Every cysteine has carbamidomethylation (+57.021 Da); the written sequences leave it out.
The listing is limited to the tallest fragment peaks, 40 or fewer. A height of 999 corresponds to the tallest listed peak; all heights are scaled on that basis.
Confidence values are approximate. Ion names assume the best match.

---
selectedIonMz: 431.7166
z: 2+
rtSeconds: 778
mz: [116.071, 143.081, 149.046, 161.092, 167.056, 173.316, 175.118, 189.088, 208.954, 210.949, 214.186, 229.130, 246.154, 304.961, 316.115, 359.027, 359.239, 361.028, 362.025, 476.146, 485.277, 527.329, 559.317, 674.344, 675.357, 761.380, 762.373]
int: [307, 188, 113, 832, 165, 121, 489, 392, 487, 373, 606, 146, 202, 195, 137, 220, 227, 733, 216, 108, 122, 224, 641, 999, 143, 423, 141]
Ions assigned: 674.34 is y_6, 161.09 is a_2, 559.32 is y_5, 175.12 is y_1, 761.38 is y_7, 189.09 is b_2, 359.24 is y_3, 246.15 is y_2, 229.13 is y_2-NH3, 316.12 is int. DEA
Possible peptides: {"TSDEALAR": "99%"}
Modified residues: none | Formula: C34H59N11O15 | Calculated monoisotopic mass: 861.4192 Da | Explained intensity: 50% | Bonds covered: 6 of 7 | Residues the ladder does not order: E4-A5

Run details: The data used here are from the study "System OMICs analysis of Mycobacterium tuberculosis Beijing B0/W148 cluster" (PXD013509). The sample material stems from Mycobacterium tuberculosis. Recorded for this sample: material: cells; medium: Middlebrook 7H9 with OADC; extract: whole-cell lysate, in-gel trypsin digest. Protein cleavage by trypsin. These spectra were measured on Q Exactive.